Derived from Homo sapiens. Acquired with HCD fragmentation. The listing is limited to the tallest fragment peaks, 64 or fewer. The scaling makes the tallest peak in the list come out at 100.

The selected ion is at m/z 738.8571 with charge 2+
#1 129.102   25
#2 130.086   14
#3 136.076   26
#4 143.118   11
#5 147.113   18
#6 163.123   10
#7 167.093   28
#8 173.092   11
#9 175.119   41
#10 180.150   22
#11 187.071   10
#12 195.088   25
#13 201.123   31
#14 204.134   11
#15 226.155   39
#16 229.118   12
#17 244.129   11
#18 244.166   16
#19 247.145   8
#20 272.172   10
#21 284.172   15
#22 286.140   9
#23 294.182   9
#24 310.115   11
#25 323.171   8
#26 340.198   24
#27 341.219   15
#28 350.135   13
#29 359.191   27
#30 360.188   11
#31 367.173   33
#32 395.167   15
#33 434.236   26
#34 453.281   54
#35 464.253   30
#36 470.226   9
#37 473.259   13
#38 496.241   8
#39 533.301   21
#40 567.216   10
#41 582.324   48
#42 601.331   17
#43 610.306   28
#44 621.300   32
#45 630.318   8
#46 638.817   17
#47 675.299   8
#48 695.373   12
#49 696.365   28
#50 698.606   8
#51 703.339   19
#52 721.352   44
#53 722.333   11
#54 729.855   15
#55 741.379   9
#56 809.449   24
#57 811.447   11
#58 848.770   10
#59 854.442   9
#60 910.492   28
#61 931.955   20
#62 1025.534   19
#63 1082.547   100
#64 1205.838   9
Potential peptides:
1) AEGHGDTLYVGTTR [0.99]
Calculated monoisotopic mass: 1475.7005 Da
Mass error: -0.6 ppm
From protein: Echinoderm microtubule-associated protein-like 2 (EML2, O95834)
Taxon: Homo sapiens
Neutral mass: 1475.700 Da
Residues the ladder does not order: G11-T13
Assignments:
#1 129.102   25 none
#2 130.086   14 none
#3 136.076   26 imm Y
#4 143.118   11 none
#5 147.113   18 none
#6 163.123   10 none
#7 167.093   28 none
#8 173.092   11 a2
#9 175.119   41 y1
#10 180.150   22 none
#11 187.071   10 none
#12 195.088   25 none
#13 201.123   31 none
#14 204.134   11 none
#15 226.155   39 none
#16 229.118   12 none
#17 244.129   11 none
#18 244.166   16 none
#19 247.145   8 none
#20 272.172   10 none
#21 284.172   15 none
#22 286.140   9 none
#23 294.182   9 none
#24 310.115   11 internal-HGD
#25 323.171   8 none
#26 340.198   24 none
#27 341.219   15 none
#28 350.135   13 none
#29 359.191   27 internal-VGTT
#30 360.188   11 y3-NH3
#31 367.173   33 a4
#32 395.167   15 b4
#33 434.236   26 y4
#34 453.281   54 none
#35 464.253   30 none
#36 470.226   9 none
#37 473.259   13 none
#38 496.241   8 none
#39 533.301   21 y5
#40 567.216   10 b6
#41 582.324   48 none
#42 601.331   17 none
#43 610.306   28 y11++
#44 621.300   32 none
#45 630.318   8 none
#46 638.817   17 y12++
#47 675.299   8 none
#48 695.373   12 none
#49 696.365   28 y6
#50 698.606   8 none
#51 703.339   19 y13++
#52 721.352   44 none
#53 722.333   11 none
#54 729.855   15 precursor-H2O++
#55 741.379   9 none
#56 809.449   24 y7
#57 811.447   11 none
#58 848.770   10 none
#59 854.442   9 none
#60 910.492   28 y8
#61 931.955   20 none
#62 1025.534   19 y9
#63 1082.547   100 y10
#64 1205.838   9 none